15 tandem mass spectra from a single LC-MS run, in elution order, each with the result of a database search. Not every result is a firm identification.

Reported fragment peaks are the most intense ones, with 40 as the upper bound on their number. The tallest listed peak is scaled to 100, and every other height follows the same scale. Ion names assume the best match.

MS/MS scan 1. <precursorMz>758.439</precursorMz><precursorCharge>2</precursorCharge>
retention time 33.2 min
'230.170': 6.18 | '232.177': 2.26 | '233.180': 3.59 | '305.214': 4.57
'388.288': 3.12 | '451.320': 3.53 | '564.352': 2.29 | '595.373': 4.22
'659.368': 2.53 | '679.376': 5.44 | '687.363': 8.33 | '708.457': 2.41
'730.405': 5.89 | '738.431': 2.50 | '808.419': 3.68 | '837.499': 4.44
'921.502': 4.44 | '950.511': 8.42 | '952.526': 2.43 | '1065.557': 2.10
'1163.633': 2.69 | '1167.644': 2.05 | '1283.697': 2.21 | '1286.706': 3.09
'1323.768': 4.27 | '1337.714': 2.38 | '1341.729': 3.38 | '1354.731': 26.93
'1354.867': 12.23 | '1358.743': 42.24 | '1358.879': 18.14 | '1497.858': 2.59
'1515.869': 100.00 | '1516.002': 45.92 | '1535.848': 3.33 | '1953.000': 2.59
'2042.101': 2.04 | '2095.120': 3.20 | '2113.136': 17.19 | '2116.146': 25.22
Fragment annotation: 451.320 -> y1 +K[+304.2071], 595.373 -> y3 +GS, 708.457 -> y4 +L, 837.499 -> y5 +E, 952.526 -> y6 +D, 564.352 -> b2 +K[+304.2071]M, 679.376 -> b3 +D, 808.419 -> b4 +E, 921.502 -> b5 +L, 1065.557 -> b7 +GS, 1515.869 -> p, 305.214 -> cleaved tag
Suggested sequence: K[+304.2071]MDELGSK[+304.2071] (likely)

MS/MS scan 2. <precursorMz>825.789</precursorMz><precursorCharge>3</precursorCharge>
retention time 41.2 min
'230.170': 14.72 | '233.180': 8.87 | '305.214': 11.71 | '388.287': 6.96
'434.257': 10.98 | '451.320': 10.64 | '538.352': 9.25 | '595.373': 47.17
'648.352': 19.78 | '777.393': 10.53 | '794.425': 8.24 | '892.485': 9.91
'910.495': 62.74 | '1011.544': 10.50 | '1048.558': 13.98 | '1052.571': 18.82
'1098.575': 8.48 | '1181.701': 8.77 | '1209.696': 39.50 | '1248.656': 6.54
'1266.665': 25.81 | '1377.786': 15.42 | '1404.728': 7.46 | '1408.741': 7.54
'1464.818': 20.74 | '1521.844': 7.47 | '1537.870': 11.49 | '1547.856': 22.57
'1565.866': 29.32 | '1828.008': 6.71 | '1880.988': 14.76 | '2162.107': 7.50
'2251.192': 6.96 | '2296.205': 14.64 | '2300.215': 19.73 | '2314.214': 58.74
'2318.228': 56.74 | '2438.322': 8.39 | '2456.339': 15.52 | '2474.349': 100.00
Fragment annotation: 451.320 -> y1 +K[+304.2071], 538.352 -> y2 +S, 595.373 -> y3 +G, 910.495 -> y5 +PW[+31.9898], 1011.544 -> y6 +T, 1098.575 -> y7 +S, 1266.665 -> y9 +PA, 1828.008 -> y11 +EK[+304.2071], 434.257 -> b1 +[+304.2071]-E, 648.352 -> b3 +VD, 777.393 -> b4 +E, 1209.696 -> b5 +K[+304.2071], 1377.786 -> b7 +PA, 1464.818 -> b8 +S, 1565.866 -> b9 +T, 1880.988 -> b11 +PW[+31.9898], 892.485 -> y5-H2O, 1248.656 -> y9-H2O, 1547.856 -> b9-H2O, 1181.701 -> a5, 1537.870 -> a9, 305.214 -> cleaved tag
Suggested sequence: [+304.2071]-EVDEK[+304.2071]PASTPW[+31.9898]GSK[+304.2071] (very likely)
Mods: a TMTpro tag on the N-terminus, a TMTpro tag on K5, dioxidation on W11 and a TMTpro tag on K14
Source protein: Actin-related protein 2/3 complex subunit 1A (Arpc1a, Q99PD4)

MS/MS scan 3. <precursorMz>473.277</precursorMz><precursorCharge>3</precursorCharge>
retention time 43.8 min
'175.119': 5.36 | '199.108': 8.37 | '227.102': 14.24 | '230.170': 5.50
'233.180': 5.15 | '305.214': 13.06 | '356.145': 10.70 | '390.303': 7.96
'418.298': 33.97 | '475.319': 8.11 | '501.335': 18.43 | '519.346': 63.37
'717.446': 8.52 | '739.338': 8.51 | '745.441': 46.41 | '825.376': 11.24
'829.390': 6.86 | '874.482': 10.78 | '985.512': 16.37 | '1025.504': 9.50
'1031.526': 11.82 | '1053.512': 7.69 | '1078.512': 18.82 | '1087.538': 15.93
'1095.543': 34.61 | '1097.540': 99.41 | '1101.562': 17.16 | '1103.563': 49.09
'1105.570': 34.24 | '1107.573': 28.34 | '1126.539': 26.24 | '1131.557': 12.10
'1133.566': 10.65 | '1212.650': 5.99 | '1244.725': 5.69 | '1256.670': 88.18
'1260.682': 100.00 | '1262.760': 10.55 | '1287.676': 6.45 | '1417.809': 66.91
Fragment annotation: 418.298 -> b1 +[+304.2071]-I, 519.346 -> b2 +T, 745.441 -> b4 +PE, 501.335 -> b2-H2O, 390.303 -> a1, 717.446 -> a4, 1417.809 -> p, 305.214 -> cleaved tag
Suggested sequence: [+304.2071]-ITPEEAK[+304.2071] with a sodium ion in place of a proton (+21.982 Da) (unlocalised) (very likely)

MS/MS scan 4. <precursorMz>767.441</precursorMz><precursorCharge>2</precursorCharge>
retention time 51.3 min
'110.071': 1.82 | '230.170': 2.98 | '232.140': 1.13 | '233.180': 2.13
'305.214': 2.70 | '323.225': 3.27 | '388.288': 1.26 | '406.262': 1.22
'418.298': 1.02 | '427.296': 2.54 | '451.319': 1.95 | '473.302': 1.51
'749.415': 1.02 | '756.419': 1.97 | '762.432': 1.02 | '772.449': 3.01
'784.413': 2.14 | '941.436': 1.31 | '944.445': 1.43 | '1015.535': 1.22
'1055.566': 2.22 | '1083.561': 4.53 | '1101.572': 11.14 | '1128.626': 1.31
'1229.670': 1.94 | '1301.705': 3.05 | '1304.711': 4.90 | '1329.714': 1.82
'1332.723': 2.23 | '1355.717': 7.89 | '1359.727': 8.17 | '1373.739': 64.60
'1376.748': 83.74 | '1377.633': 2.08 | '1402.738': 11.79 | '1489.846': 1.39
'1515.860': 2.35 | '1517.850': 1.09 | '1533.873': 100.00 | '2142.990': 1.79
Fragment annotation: 451.319 -> y1 +K[+304.2071], 1015.535 -> y6, 1128.626 -> y7 +I, 406.262 -> b1 +[+304.2071]-T, 784.413 -> b4 +INE[+21.9819], 1083.561 -> b7 +LGE, 756.419 -> a4, 1055.566 -> a7, 1533.873 -> p, 305.214 -> cleaved tag
Suggested sequence: [+304.2071]-TINELGEK[+304.2071] plus a sodium ion in place of a proton (+21.982 Da), site not determined (toss-up)

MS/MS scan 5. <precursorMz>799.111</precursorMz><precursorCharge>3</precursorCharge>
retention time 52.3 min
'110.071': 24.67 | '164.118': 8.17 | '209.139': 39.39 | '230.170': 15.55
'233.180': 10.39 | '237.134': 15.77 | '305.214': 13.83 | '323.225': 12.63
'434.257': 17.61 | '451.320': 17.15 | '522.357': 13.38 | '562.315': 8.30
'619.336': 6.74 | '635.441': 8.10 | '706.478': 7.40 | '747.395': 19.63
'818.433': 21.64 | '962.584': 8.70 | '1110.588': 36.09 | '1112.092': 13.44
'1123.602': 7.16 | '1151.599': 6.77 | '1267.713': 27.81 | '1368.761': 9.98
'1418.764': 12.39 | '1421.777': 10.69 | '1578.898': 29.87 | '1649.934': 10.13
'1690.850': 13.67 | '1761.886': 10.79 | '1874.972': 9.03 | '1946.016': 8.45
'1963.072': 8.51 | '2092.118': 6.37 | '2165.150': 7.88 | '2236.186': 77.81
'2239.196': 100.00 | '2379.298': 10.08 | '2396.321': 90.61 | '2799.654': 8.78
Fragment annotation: -
Suggested sequence: unidentified

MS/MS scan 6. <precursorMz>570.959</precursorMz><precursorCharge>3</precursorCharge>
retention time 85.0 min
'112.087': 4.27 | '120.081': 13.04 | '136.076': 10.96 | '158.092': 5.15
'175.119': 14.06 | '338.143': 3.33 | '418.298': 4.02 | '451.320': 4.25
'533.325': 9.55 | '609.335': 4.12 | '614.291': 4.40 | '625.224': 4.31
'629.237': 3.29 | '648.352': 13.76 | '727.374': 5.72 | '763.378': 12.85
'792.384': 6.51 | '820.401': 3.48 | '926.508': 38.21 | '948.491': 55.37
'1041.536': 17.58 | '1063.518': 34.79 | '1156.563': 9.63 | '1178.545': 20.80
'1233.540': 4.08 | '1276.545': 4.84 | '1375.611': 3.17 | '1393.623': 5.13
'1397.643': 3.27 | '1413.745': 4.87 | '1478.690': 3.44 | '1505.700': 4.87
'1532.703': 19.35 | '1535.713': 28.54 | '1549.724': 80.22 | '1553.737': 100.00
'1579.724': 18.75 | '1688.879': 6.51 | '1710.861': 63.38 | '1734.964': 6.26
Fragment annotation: -
Suggested sequence: none found

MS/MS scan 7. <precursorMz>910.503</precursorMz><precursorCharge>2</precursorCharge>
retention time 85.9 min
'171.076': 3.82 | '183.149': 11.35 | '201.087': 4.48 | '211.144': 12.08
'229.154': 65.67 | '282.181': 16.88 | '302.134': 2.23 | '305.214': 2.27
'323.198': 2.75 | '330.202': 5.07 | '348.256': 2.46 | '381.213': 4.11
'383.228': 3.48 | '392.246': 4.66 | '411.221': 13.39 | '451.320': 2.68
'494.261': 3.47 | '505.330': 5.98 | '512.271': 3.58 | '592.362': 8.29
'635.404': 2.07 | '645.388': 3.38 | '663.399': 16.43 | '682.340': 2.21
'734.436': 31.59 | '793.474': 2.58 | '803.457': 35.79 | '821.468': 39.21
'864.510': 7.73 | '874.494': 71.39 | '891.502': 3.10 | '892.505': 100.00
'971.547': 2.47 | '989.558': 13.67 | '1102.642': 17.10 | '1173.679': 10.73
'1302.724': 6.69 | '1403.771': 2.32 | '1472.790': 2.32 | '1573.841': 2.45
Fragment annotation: 229.154 -> y2 +PL, 330.202 -> y3 +T, 392.246 -> b1 +[+304.2071]-S, 505.330 -> b2 +L, 592.362 -> b3 +S, 663.399 -> b4 +A, 734.436 -> b5 +A, 821.468 -> b6 +S, 892.505 -> b7 +A, 989.558 -> b8 +P, 1102.642 -> b9 +L, 1173.679 -> b10 +A, 1302.724 -> b11 +E, 1403.771 -> b12 +T, 211.144 -> y2-H2O, 645.388 -> b4-H2O, 803.457 -> b6-H2O, 874.494 -> b7-H2O, 971.547 -> b8-H2O, 1472.790 -> b13-H2O, 1573.841 -> b14-H2O, 635.404 -> a4, 793.474 -> a6, 864.510 -> a7, 201.087 -> int AE, 282.181 -> int APL, 302.134 -> int AET, 411.221 -> int PLAE, 512.271 -> int PLAET, 305.214 -> cleaved tag
Suggested sequence: [+304.2071]-SLSAASAPLAETSTPL (near certain)
Mods: a TMTpro tag on the N-terminus
Source protein: ProSAAS (Pcsk1n, Q9QXU9)
Peptide ends: one end was not made by the enzyme

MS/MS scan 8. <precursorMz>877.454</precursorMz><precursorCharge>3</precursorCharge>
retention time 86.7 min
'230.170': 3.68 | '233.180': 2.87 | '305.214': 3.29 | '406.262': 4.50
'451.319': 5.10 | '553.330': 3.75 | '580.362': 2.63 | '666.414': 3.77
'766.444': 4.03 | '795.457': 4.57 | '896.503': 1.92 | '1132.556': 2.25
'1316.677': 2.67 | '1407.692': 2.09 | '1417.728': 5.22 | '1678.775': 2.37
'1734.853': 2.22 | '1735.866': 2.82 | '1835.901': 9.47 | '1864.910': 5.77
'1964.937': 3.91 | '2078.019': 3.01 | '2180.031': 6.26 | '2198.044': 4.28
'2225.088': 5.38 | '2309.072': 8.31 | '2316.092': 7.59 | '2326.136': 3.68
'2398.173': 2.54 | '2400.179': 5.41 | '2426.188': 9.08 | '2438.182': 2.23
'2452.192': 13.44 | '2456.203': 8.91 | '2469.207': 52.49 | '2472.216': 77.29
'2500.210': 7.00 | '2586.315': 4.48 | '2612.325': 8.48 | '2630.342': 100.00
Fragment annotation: -
Suggested sequence: no confident match

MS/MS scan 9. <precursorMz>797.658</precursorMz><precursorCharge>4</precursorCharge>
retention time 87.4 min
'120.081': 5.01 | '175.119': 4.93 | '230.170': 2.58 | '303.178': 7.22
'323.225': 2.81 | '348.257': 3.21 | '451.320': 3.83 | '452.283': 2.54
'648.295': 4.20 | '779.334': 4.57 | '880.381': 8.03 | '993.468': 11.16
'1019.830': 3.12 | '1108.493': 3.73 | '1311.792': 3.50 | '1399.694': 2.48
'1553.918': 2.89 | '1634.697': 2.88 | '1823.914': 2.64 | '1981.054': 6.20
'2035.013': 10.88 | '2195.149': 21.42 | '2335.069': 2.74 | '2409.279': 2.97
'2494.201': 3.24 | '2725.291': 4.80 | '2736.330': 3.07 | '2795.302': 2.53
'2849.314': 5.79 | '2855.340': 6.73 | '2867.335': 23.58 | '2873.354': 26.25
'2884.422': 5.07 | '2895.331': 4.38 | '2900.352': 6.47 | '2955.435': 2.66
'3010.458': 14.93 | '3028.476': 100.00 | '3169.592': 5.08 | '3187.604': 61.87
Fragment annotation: 175.119 -> y1 +R, 303.178 -> y2 +Q, 648.295 -> y5 +SEE, 779.334 -> y6 +M, 880.381 -> y7 +T, 993.468 -> y8 +I, 1108.493 -> y9 +D, 1634.697 -> y13, 2494.201 -> y18, 2736.330 -> y20 +LE, 452.283 -> b1 +[+304.2071]-F, 1311.792 -> b6, 1553.918 -> b8 +IE, 1981.054 -> b11 +FE[+21.9819]E, 2195.149 -> b13 +VD, 2409.279 -> b15 +IT, 3187.604 -> p, 120.081 -> Imm-F
Suggested sequence: [+304.2071]-FLEANK[+304.2071]IEFEEVDITMSEEQR and a sodium ion in place of a proton (+21.982 Da), position not fixed by the fragments (very likely)
Source protein: SH3 domain binding glutamate-rich protein like 2 (Sh3bgrl2, A0ABK0LV52)

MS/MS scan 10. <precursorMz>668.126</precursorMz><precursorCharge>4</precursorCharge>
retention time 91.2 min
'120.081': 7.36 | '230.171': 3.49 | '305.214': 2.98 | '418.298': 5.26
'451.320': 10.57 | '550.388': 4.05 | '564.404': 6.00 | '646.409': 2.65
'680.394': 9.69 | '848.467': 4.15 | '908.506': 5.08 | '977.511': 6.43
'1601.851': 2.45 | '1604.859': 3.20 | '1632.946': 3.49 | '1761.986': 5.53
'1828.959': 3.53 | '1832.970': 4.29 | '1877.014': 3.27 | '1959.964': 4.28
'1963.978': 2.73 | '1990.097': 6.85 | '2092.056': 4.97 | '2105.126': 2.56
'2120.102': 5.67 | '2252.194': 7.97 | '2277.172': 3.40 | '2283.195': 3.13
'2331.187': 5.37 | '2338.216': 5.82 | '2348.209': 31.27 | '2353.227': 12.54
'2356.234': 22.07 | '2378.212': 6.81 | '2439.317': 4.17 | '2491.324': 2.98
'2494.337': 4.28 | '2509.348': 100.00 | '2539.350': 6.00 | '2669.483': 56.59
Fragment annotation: 451.320 -> y1 +K[+304.2071], 550.388 -> y2 +V, 1632.946 -> y9, 1761.986 -> y10 +E, 1877.014 -> y11 +D, 1990.097 -> y12 +I, 2105.126 -> y13 +D, 2252.194 -> y14 +F, 418.298 -> b1 +[+304.2071]-I, 680.394 -> b3 +FD, 908.506 -> b5 +ID, 2120.102 -> b13, 2669.483 -> p, 120.081 -> Imm-F, 305.214 -> cleaved tag
Suggested sequence: [+304.2071]-IFDIDEAEEAIK[+304.2071]DVK[+304.2071] with a sodium ion in place of a proton (+21.982 Da) (unlocalised) (very likely)
Source protein: Eukaryotic translation initiation factor 2 subunit 2 (Eif2s2, A6KI11)

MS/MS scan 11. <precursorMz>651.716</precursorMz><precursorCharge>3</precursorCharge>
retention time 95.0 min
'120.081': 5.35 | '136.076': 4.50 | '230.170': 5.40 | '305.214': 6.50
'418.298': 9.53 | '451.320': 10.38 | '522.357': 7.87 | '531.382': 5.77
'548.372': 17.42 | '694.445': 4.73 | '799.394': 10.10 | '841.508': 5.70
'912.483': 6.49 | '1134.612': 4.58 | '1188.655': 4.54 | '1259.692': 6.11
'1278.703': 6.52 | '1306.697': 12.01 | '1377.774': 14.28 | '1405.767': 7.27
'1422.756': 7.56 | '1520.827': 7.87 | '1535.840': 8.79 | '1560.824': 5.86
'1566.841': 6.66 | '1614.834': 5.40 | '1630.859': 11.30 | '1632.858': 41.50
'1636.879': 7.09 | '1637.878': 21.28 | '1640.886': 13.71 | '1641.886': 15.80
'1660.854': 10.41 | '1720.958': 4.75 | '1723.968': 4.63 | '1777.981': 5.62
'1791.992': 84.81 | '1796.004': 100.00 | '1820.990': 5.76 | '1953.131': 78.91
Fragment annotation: 451.320 -> y1 +K[+304.2071], 548.372 -> y2 +P, 1188.655 -> y8, 1259.692 -> y9 +A, 1422.756 -> y10 +Y, 1535.840 -> y11 +L, 418.298 -> b1 +[+304.2071]-L, 531.382 -> b2 +L, 694.445 -> b3 +Y, 1134.612 -> b7, 1306.697 -> b9 +AT, 1405.767 -> b10 +V, 1278.703 -> a9, 1377.774 -> a10, 1953.131 -> p, 120.081 -> Imm-F, 136.076 -> Imm-Y, 305.214 -> cleaved tag
Suggested sequence: [+304.2071]-LLYAFAEATVPK[+304.2071] + a sodium ion in place of a proton (+21.982 Da) (site open) (very likely)
Source protein: Propionyl-CoA carboxylase beta chain, mitochondrial (Pccb, P07633)

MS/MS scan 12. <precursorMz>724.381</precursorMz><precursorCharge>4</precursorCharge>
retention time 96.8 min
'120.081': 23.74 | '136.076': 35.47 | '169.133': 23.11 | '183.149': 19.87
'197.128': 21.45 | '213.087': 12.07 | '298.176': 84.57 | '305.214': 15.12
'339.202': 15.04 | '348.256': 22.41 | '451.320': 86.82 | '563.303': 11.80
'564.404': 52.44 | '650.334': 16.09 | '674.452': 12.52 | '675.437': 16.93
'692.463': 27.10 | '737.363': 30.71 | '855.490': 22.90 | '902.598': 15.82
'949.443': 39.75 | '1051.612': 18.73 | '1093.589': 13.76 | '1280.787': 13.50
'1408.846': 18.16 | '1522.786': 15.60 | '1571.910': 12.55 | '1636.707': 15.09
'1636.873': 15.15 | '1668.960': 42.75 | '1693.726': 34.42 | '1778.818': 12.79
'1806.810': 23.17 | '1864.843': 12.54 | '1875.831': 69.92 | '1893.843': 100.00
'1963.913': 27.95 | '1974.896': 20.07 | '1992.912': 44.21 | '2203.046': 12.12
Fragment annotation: -
Suggested sequence: no confident match

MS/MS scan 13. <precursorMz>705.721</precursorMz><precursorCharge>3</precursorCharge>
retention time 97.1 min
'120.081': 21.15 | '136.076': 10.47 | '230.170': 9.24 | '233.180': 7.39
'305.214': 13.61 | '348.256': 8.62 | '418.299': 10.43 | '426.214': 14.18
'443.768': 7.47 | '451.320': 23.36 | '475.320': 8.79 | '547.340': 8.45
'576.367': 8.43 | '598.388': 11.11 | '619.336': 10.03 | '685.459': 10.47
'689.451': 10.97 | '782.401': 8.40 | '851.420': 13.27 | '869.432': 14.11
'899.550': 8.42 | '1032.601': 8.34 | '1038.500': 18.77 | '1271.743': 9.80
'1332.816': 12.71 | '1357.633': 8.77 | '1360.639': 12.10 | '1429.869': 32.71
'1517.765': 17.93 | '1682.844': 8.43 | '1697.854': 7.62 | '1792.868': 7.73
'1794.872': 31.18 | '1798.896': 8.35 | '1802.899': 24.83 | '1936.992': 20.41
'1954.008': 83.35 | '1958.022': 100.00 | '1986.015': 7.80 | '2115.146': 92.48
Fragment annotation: 451.320 -> y1 +K[+304.2071], 598.388 -> y2 +F, 1697.854 -> y11, 418.299 -> b1 +[+304.2071]-L, 547.340 -> b2 +E, 1517.765 -> b10, 2115.146 -> p, 120.081 -> Imm-F, 136.076 -> Imm-Y, 305.214 -> cleaved tag
Suggested sequence: [+304.2071]-LEVIIEESYDFK[+304.2071] plus a sodium ion in place of a proton (+21.982 Da), site not determined (toss-up)

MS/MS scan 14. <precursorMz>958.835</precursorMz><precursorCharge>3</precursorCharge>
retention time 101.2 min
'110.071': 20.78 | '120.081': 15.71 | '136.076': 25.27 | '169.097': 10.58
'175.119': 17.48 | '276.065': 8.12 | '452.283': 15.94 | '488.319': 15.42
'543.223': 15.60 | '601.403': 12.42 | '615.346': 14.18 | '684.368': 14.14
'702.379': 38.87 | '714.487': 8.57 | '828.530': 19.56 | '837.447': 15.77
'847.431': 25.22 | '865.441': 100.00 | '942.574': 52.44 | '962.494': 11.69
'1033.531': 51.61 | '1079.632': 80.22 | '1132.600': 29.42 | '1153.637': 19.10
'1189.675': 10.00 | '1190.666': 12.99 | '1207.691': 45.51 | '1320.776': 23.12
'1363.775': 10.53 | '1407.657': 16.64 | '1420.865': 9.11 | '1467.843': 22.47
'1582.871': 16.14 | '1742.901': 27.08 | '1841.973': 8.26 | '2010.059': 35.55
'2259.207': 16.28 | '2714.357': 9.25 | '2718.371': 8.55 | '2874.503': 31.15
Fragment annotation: 175.119 -> y1 +R, 488.319 -> y4 +SIL, 601.403 -> y5 +L, 714.487 -> y6 +L, 828.530 -> y7 +N, 942.574 -> y8 +N, 1079.632 -> y9 +H, 1207.691 -> y10 +Q, 1320.776 -> y11 +L, 1467.843 -> y12 +F, 1582.871 -> y13 +D, 1742.901 -> y14 +C[+57.0215], 1841.973 -> y15 +V, 2010.059 -> y17 +PA, 452.283 -> b1 +[+304.2071]-F, 615.346 -> b2 +Y, 702.379 -> b3 +S, 865.441 -> b4 +Y, 962.494 -> b5 +P, 1033.531 -> b6 +A, 1132.600 -> b7 +V, 1407.657 -> b9 +C[+57.0215]D, 1189.675 -> y10-H2O, 1190.666 -> y10-NH3, 684.368 -> b3-H2O, 847.431 -> b4-H2O, 837.447 -> a4, 2874.503 -> p, 169.097 -> int PA, 276.065 -> int C[+57.0215]D, 543.223 -> int PAVC[+57.0215]D, 110.071 -> Imm-H, 120.081 -> Imm-F, 136.076 -> Imm-Y
Suggested sequence: [+304.2071]-FYSYPAVC[+57.0215]DFLQHNNLLSILR (near certain)
Mods: a TMTpro tag on the N-terminus and carbamidomethylation on C8
Source protein: Protein phosphatase 3 catalytic subunit alpha (Ppp3ca, P63329)
Peptide ends: one end was not made by the enzyme

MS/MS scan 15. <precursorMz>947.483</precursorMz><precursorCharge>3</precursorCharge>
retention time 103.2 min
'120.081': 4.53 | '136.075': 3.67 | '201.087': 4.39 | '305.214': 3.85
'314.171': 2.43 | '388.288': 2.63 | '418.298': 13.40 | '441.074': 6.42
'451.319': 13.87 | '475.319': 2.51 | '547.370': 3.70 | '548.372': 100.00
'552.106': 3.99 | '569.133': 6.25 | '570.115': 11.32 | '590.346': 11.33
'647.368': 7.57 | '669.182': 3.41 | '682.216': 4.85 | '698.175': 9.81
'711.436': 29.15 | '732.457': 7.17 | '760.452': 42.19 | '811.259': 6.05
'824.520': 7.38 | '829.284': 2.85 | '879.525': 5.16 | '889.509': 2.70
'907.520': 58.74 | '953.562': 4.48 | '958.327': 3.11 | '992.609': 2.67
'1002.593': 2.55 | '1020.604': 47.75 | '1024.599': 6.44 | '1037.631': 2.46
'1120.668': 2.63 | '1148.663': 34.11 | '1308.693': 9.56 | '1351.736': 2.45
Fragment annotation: 451.319 -> y1 +K[+304.2071], 548.372 -> y2 +P, 711.436 -> y3 +Y, 824.520 -> y4 +L, 953.562 -> y5 +E, 1024.599 -> y6 +A, 418.298 -> b1 +[+304.2071]-L, 475.319 -> b2 +G, 590.346 -> b3 +D, 647.368 -> b4 +G, 760.452 -> b5 +L, 907.520 -> b6 +F, 1020.604 -> b7 +L, 1148.663 -> b8 +Q, 1308.693 -> b9 +C[+57.0215], 889.509 -> b6-H2O, 1002.593 -> b7-H2O, 732.457 -> a5, 879.525 -> a6, 992.609 -> a7, 1120.668 -> a8, 201.087 -> int AE, 314.171 -> int AEL, 441.074 -> int C[+57.0215]C[+47.9847]E, 569.133 -> int QC[+57.0215]C[+47.9847]E, 570.115 -> int C[+57.0215]C[+47.9847]EE, 120.081 -> Imm-F, 136.075 -> Imm-Y, 305.214 -> cleaved tag
Suggested sequence: [+304.2071]-LGDGLFLQC[+57.0215]C[+47.9847]EEVAELYPK[+304.2071] (very likely)
Mods: a TMTpro tag on the N-terminus, carbamidomethylation on C9, trioxidation on C10 and a TMTpro tag on K19
Source protein: Isocitrate dehydrogenase [NAD] subunit beta, mitochondrial (Idh3B, Q68FX0)

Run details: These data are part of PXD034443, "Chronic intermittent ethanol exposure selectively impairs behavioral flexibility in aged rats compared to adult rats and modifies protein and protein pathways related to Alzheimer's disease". The biological source of the sample is Rattus norvegicus. For digestion, trypsin was used. Data acquired on Q Exactive HF.